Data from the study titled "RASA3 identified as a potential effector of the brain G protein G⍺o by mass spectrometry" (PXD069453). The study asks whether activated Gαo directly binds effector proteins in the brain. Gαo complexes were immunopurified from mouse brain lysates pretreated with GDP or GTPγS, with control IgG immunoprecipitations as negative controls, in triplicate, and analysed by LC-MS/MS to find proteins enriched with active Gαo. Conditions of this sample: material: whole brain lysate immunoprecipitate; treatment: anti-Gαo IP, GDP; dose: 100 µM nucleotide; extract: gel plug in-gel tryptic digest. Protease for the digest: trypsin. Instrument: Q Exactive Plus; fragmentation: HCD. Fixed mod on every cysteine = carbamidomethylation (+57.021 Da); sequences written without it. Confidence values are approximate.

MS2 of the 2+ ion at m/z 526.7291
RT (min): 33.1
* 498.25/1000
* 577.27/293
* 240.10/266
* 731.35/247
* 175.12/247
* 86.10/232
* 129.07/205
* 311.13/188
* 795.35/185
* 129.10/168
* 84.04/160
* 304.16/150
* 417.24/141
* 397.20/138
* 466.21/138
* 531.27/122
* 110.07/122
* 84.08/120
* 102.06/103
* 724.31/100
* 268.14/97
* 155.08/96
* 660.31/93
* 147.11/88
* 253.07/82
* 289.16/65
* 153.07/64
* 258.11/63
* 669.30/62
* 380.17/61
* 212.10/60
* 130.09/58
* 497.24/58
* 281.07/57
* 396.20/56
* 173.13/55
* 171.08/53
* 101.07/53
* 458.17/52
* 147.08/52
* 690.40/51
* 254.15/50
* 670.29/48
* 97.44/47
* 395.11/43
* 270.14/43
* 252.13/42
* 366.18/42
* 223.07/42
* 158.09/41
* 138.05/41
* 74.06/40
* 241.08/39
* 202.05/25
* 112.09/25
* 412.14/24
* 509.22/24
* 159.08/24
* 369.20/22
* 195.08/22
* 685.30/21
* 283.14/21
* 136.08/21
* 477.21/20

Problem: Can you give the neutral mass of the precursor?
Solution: A neutral mass of 1051.444 Da follows from (m/z − 1.00728) × 2.

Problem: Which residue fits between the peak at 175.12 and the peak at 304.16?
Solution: Taking the difference yields 129.04, in agreement with glutamate (E), residue mass 129.04.

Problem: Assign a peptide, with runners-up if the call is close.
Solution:
1. EQAM[Oxidation]CLER, probability 0.99

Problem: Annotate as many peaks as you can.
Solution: 84.04: immonium E-H2O, 86.10: immonium L/I, 101.07: immonium Q, 102.06: a1+, 112.09: immonium R-NH3, 158.09: y1-NH3+, 175.12: y1+, 240.10: b2-H2O+, 241.08: b2-NH3+, 258.11: b2+, 304.16: y2+, 311.13: b3-H2O+, 417.24: y3+, 458.17: b4-H2O+, 577.27: y4+, 660.31: y5-CH4SO+, 724.31: y5+, 731.35: y6-CH4SO+, 795.35: y6+

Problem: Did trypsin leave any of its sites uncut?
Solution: No, none.

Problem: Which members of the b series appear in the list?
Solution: b2.